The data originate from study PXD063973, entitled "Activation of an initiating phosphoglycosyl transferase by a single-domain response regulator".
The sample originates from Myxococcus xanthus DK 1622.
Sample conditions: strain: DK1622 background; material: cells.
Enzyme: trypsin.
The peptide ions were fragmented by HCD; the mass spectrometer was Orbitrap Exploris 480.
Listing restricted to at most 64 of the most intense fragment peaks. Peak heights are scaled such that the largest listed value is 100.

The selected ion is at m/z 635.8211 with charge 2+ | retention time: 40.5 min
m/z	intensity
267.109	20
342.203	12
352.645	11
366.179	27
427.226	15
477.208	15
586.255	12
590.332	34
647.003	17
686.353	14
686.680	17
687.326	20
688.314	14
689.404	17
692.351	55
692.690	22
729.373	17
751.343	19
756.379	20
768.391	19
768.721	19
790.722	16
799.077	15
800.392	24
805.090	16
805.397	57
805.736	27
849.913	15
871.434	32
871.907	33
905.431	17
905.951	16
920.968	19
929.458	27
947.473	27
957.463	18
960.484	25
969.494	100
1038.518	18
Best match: DLLELMEATVH
Reliability: 0.70
Close rivals: anything else, 0.30
Precursor neutral mass: 1269.628 Da
Peaks accounted for: b3 at 342.203; y4 at 427.226; y6 at 687.326; y7 at 800.392; y8 at 929.458